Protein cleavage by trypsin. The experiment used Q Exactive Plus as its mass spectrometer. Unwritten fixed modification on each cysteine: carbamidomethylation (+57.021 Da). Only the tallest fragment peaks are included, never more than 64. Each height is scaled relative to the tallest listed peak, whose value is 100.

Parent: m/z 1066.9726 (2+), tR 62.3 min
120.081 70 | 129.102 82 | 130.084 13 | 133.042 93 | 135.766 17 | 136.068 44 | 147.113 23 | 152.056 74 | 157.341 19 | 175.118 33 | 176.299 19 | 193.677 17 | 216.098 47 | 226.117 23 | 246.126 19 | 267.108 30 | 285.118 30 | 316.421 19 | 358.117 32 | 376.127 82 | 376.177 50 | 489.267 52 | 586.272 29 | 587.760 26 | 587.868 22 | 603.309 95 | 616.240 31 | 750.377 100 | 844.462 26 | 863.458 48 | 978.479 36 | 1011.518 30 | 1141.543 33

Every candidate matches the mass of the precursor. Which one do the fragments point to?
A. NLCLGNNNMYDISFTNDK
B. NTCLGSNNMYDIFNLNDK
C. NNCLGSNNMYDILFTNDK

Selected: B, NTCLGSNNMYDIFNLNDK. b and y ions with a match: 2 for A, 10 for B and 2 for C.

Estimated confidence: 99%
Peak identities: Imm-F at 120.08, y1-H2O at 129.10, y1-NH3 at 130.08, Imm-C(cam) at 133.04, y1 at 147.11, b2 at 216.10, b3-H2O at 358.12, b3 at 376.13, y3 at 376.18, y4 at 489.27, y5-NH3 at 586.27, y5 at 603.31, b6-NH3 at 616.24, y6 at 750.38, y7 at 863.46, y8 at 978.48, y9 at 1141.54